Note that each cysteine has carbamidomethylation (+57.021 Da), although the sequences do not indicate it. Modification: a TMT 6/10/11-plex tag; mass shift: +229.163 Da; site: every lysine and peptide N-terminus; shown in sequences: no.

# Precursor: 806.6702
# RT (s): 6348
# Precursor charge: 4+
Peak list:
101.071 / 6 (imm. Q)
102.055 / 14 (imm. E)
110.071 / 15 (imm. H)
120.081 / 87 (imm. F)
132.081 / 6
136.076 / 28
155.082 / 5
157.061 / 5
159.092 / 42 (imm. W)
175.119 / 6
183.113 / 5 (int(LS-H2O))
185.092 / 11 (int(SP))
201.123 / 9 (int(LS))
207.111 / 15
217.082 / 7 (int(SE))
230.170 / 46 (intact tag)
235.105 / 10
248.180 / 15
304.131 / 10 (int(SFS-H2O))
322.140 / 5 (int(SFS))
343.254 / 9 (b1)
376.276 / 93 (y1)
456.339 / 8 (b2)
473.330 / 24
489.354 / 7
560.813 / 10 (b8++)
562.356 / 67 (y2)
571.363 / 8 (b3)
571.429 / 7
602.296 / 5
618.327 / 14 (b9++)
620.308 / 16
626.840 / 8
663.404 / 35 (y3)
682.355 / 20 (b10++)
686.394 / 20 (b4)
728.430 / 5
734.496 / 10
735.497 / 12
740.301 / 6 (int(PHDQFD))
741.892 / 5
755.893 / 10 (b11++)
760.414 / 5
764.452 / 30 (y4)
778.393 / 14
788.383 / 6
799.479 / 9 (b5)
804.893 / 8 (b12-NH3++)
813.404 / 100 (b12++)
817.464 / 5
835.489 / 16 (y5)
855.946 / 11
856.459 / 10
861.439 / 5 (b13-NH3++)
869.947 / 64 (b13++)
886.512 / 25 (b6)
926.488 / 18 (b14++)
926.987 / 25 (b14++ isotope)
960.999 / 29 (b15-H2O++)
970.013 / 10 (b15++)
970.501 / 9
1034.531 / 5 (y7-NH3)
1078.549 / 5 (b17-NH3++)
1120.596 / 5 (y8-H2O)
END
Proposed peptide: ILDDLSPHDQFDLISFSSEATTWK
Est. probability: 0.99
Lower-ranked matches: none close
PTMs: only the fixed ones | Formula: C141[13C]8H225N31[15N]2O46 | Theoretical neutral mass: 3222.6491 Da | Mass error: +0.8 ppm | Bond coverage: 19 of 23 | Neutral mass: 3222.652 Da

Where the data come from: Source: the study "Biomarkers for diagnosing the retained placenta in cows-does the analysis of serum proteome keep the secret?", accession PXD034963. This one is from Bos taurus. Proteins were subjected to digestion with trypsin. Source instrument: Q Exactive.